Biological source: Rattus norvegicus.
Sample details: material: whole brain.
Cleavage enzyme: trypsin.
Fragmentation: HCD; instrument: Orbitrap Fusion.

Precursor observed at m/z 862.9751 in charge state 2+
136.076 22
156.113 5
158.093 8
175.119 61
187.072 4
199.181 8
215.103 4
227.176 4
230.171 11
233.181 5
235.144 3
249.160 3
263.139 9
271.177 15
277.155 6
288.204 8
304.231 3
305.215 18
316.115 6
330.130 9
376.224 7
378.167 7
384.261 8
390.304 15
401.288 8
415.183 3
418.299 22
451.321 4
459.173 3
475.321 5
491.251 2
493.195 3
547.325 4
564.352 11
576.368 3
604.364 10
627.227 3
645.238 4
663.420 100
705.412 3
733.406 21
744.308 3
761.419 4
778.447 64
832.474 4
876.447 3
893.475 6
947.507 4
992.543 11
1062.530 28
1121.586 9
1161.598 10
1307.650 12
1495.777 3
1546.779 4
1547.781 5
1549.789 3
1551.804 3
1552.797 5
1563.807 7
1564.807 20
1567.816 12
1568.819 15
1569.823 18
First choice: (tmtpro)-LGEEVDDVYLIR
Confidence: confident, 99%
Runners-up: nothing close
Modified residues: a TMTpro tag on the N-terminus; Chemical formula: C71[13C]7H126N16[15N]2O25; Calculated monoisotopic mass: 1723.9317 Da; Precursor error: +2.3 ppm; Explained intensity: 81%; Bond coverage: 11 of 11; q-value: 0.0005; From protein: G-rich sequence factor 1 (Grsf1, A0A8I6G4I5); Position in protein: 287-298; Measured neutral mass: 1723.936 Da
Identified fragments: 136.076 [immonium Y], 158.093 [y1-NH3], 175.119 [y1], 187.072 [internal-GE], 199.181 [internal-LI-CO], 215.103 [internal-VD], 227.176 [internal-LI], 235.144 [internal-VY-CO], 249.160 [internal-YL-CO], 263.139 [internal-VY], 271.177 [y2-NH3], 277.155 [internal-YL], 288.204 [y2], 305.215 [whole tag], 316.115 [internal-GEE], 330.130 [internal-VDD], 376.224 [internal-VYL], 378.167 [internal-DVY], 384.261 [y3-NH3], 390.304 [a1], 401.288 [y3], 415.183 [internal-GEEV], 418.299 [b1], 459.173 [internal-EVDD], 475.321 [b2], 491.251 [internal-DVYL], 493.195 [internal-DDVY], 547.325 [y4-NH3], 564.352 [y4], 576.368 [a3], 604.364 [b3], 663.420 [y5], 705.412 [a4], 733.406 [b4], 761.419 [y6-NH3], 778.447 [y6], 832.474 [b5], 876.447 [y7-NH3], 893.475 [y7], 947.507 [b6], 992.543 [y8], 1062.530 [b7], 1121.586 [y9], 1161.598 [b8], 1307.650 [y11]